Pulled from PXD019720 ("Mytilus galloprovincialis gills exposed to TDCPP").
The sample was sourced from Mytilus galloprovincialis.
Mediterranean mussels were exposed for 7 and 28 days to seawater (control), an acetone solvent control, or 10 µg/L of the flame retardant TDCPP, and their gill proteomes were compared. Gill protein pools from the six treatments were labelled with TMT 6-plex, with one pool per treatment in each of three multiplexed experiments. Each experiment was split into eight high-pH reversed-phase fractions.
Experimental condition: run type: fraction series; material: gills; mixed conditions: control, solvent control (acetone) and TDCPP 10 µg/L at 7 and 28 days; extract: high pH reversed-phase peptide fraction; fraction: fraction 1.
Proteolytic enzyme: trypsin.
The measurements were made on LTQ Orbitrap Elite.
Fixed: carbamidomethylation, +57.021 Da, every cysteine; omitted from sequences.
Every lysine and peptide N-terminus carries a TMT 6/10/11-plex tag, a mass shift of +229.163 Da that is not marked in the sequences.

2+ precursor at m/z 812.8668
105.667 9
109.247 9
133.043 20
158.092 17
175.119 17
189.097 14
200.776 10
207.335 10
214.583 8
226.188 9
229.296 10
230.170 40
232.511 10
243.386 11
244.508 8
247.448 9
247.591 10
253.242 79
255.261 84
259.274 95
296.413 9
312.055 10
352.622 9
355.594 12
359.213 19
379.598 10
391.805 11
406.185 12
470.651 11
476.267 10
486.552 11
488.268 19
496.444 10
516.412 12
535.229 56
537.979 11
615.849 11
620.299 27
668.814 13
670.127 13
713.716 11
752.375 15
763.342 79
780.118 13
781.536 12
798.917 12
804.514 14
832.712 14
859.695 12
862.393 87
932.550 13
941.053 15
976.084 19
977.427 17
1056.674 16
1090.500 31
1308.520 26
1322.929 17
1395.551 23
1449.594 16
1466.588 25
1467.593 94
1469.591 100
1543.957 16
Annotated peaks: 175.119 -> y1 +R | 406.185 -> y3 +CA | 535.229 -> y4 +E | 763.342 -> y6 +ID | 977.427 -> y8 +VD | 1308.520 -> y11 +GNC | 488.268 -> b3 +SGN | 862.393 -> b6 +CVD | 1090.500 -> b8 +ID | 158.092 -> y1-NH3 | 133.043 -> Imm-C(cam) | 230.170 -> tag ion
Proposed peptide: SGNCVDIDECAR
Match probability: 0.99
PTMs: only the fixed ones
Monoisotopic mass: 1623.7184 Da
Precursor mass error: +0.4 ppm
Explained intensity: 29%
Bond coverage: 7 of 11
From protein: Fibulin-1 (MGAL_10B031799, A0A8B6GX54)
Location: 462-473
Observed mass: 1623.719 Da